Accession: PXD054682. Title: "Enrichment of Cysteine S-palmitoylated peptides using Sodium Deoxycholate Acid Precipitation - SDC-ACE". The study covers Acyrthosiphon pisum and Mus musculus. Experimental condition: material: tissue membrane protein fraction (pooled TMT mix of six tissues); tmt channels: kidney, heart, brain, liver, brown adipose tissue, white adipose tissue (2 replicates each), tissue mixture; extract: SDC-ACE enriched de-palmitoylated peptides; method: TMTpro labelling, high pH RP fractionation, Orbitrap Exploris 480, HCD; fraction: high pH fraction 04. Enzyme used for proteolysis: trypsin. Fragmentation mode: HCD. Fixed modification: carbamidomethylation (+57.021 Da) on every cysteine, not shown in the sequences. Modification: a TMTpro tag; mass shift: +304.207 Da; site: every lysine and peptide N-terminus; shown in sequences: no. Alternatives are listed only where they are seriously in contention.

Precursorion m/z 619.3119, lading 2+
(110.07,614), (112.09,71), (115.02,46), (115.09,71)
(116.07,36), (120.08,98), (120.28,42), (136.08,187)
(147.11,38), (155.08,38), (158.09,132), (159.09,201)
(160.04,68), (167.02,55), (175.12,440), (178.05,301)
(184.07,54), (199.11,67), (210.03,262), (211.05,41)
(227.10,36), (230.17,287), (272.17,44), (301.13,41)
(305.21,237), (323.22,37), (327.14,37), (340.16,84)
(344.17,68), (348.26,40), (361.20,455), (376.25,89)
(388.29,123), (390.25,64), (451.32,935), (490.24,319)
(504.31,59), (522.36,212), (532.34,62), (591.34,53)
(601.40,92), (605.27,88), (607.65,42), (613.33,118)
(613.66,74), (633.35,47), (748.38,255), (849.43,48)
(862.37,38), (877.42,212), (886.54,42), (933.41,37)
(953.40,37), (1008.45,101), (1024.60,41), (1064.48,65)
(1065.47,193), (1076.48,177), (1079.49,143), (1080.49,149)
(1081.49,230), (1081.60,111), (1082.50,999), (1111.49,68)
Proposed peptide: AQEDEWR - firm, 99%
Chemical formula: C47[13C]7H81N13[15N]2O18 | Calculated monoisotopic mass: 1236.6060 Da | Protein: Cytochrome c oxidase assembly protein COX11, mitochondrial (Cox11, Q6P8I6) | Taxon: Mus musculus | Order taken from the database: none
Assignments:
(110.07,614) [n/a], (112.09,71) [immonium R-NH3], (115.02,46) [n/a], (115.09,71) [n/a]
(116.07,36) [n/a], (120.08,98) [n/a], (120.28,42) [n/a], (136.08,187) [n/a]
(147.11,38) [n/a], (155.08,38) [n/a], (158.09,132) [y1-NH3], (159.09,201) [immonium W]
(160.04,68) [n/a], (167.02,55) [n/a], (175.12,440) [y1], (178.05,301) [n/a]
(184.07,54) [n/a], (199.11,67) [n/a], (210.03,262) [n/a], (211.05,41) [n/a]
(227.10,36) [n/a], (230.17,287) [n/a], (272.17,44) [n/a], (301.13,41) [n/a]
(305.21,237) [cleaved tag], (323.22,37) [n/a], (327.14,37) [n/a], (340.16,84) [n/a]
(344.17,68) [y2-NH3], (348.26,40) [a1], (361.20,455) [y2], (376.25,89) [b1]
(388.29,123) [n/a], (390.25,64) [n/a], (451.32,935) [n/a], (490.24,319) [y3]
(504.31,59) [b2], (522.36,212) [n/a], (532.34,62) [n/a], (591.34,53) [n/a]
(601.40,92) [n/a], (605.27,88) [y4], (607.65,42) [n/a], (613.33,118) [n/a]
(613.66,74) [n/a], (633.35,47) [b3], (748.38,255) [b4], (849.43,48) [a5]
(862.37,38) [y6], (877.42,212) [b5], (886.54,42) [n/a], (933.41,37) [n/a]
(953.40,37) [n/a], (1008.45,101) [n/a], (1024.60,41) [n/a], (1064.48,65) [n/a]
(1065.47,193) [n/a], (1076.48,177) [n/a], (1079.49,143) [n/a], (1080.49,149) [n/a]
(1081.49,230) [n/a], (1081.60,111) [n/a], (1082.50,999) [n/a], (1111.49,68) [n/a]